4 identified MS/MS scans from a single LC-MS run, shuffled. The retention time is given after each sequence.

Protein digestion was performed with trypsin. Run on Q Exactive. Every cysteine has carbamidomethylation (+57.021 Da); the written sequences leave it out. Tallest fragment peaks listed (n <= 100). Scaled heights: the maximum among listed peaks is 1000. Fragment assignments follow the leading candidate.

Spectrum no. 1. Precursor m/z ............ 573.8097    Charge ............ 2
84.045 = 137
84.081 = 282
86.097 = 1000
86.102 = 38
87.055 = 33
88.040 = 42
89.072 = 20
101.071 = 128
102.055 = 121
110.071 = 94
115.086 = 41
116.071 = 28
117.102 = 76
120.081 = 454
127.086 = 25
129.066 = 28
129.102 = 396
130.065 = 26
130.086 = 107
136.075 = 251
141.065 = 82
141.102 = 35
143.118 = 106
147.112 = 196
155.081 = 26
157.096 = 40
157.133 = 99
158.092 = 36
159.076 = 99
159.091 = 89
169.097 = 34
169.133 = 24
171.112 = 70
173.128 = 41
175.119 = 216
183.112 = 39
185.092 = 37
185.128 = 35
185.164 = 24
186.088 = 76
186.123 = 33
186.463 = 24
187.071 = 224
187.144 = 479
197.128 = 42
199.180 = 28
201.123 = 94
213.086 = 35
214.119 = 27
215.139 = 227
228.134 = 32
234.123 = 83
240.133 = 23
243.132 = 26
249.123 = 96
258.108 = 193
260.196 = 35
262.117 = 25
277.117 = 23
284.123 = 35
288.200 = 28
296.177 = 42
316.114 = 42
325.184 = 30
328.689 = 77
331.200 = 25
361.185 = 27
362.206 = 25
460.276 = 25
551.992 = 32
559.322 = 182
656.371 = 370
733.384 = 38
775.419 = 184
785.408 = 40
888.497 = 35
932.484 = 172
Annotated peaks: y1 at 175.12, y5 at 559.32, y6 at 656.37, y6 2+ at 328.69, y7 at 785.41, y8 at 932.48, b2 at 215.14, b3 at 362.21, y1-NH3 at 158.09, b2-H2O at 197.13, a2 at 187.14, internal-PG-CO at 127.09, internal-PG at 155.08, internal-GE-CO at 159.08, internal-GE at 187.07, internal-FE-CO at 249.12, internal-FE at 277.12, internal-EPG at 284.12, E-H2O immonium at 84.05, L/I immonium at 86.10, E immonium at 102.06, F immonium at 120.08
Sequences that fit: {"TLFEPGEVVR": "98%"}
RT: 59.0 min

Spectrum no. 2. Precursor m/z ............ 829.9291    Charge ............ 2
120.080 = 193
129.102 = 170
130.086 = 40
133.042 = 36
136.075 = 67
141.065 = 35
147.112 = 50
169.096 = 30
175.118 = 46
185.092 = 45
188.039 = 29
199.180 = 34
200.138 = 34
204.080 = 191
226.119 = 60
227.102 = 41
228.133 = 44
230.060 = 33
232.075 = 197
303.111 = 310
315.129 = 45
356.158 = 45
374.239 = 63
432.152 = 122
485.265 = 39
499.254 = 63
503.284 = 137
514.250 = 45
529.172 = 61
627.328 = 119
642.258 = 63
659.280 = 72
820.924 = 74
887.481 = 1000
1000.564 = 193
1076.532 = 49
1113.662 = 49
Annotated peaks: y1 at 147.11, y4 at 374.24, y5 at 503.28, y9 at 887.48, y10 at 1000.56, b2 at 232.08, b3 at 303.11, b4 at 432.15, b6 at 659.28, y1-H2O at 129.10, y1-NH3 at 130.09, b5-NH3 at 529.17, b6-NH3 at 642.26, a1 at 133.04, a2 at 204.08, p-H2O 2+ at 820.92, internal-PS at 185.09, internal-NL-CO at 200.14, internal-NL at 228.13, internal-AEN at 315.13, internal-PSTVE at 514.25
Sequences that fit: {"CAAENLIPSTVELGGK": "90%"}
RT: 71.1 min

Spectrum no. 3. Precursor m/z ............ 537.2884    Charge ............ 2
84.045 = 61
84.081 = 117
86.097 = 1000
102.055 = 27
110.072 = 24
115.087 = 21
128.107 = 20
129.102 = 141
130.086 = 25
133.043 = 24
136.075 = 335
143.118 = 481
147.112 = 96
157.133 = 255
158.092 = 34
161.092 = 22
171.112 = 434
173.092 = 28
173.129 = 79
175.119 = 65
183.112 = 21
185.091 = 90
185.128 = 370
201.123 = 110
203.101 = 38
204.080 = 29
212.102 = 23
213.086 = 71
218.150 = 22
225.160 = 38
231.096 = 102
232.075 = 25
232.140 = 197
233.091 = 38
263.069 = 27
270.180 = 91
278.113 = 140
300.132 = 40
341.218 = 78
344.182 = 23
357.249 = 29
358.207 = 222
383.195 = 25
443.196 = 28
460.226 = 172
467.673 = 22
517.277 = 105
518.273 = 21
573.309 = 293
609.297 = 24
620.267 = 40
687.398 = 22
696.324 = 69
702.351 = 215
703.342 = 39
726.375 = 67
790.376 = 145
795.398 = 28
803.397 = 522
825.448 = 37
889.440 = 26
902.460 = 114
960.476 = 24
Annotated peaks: y1 at 147.11, y3 at 358.21, y5 at 620.27, y7 at 790.38, y8 at 889.44, y9 at 960.48, b2 at 185.13, b4 at 341.22, y1-H2O at 129.10, y1-NH3 at 130.09, y7-CH4SO at 726.38, y8-CH4SO at 825.45, b8-H2O at 795.40, a2 at 157.13, K-NH3 immonium at 84.08, L/I immonium at 86.10
Sequences that fit: {"IAVGLM(ox)DPNK": "95%"}
Probable co-eluting peptide: GLVTEINNGR (2+), giving b2 at 171.11, y1 at 175.12, y2 at 232.14, b3 at 270.18, y4 at 460.23, y5 at 573.31, y6 at 702.35, y7 at 803.40
RT: 34.6 min

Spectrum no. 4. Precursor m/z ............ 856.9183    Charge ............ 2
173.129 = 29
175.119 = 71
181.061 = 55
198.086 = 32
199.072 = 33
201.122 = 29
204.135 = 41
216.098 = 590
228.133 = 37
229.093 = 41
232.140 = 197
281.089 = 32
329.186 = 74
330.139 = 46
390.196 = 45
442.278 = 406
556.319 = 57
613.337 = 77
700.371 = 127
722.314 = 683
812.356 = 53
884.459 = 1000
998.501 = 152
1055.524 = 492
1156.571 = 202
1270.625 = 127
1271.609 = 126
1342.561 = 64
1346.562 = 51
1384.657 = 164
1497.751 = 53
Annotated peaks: y1 at 175.12, y2 at 232.14, y4 at 442.28, y5 at 556.32, y6 at 613.34, y7 at 700.37, y9 at 884.46, y10 at 998.50, y11 at 1055.52, y12 at 1156.57, y13 at 1270.63, y14 at 1384.66, y15 at 1497.75, b2 at 216.10, b3 at 329.19, b2-H2O at 198.09, b2-NH3 at 199.07, b8-NH3 at 812.36, internal-LN at 228.13, internal-NN at 229.09, internal-NNT at 330.14
Sequences that fit: {"SQLNNTGNPSSGNPLGR": "99%"}
RT: 31.2 min